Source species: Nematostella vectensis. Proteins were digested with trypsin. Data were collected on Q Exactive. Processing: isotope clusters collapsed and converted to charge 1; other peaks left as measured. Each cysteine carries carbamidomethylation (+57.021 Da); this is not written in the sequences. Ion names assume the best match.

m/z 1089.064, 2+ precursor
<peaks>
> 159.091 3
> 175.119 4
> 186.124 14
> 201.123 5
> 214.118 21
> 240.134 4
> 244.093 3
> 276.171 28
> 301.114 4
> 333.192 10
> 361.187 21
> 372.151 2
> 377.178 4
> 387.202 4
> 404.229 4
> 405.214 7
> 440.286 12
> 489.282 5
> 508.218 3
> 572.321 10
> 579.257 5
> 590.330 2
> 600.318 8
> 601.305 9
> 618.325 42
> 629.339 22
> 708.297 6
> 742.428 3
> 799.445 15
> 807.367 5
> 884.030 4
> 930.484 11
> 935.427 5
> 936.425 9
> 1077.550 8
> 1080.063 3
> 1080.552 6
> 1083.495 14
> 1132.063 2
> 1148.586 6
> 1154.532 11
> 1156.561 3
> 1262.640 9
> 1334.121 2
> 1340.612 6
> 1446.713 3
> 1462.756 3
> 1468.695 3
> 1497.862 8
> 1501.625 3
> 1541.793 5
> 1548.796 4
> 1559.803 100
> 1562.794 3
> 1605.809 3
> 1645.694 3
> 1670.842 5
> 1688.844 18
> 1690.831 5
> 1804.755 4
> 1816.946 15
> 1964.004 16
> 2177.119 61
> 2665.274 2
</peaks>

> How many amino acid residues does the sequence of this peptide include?
Length: 20 residues.

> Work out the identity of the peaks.
333.192: y2+ +WK
404.229: y3+ +A
572.321: y5+ +PA
629.339: y6+ +G
742.428: y7+ +L
799.445: y8+ +G
930.484: y9+ +M
1077.550: y10+ +F
1148.586: y11+ +A
1262.640: y12+ +N
1462.756: y14+ +SL
1559.803: y15+ +P
1688.844: y16+ +E
1816.946: y17+ +K
1964.004: y18+ +F
214.118: b2+ +NV
361.187: b3+ +F
489.282: b4+ +K
618.325: b5+ +E
1548.796: b14+
1605.809: b15+ +G
387.202: y3-NH3+
1541.793: y15-H2O+
1670.842: y16-H2O+
600.318: b5-H2O+
601.305: b5-NH3+
186.124: a2+
590.330: a5+
1080.063: precursor-H2O++
1080.552: precursor-NH3++
2177.119: precursor+
201.123: int SL
240.134: int PAA
276.171: int FK
405.214: int FKE
159.091: imm(W)

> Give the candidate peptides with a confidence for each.
NVFKEPSLNAFMGLGPAAWK
Confidence in the match: high, 99%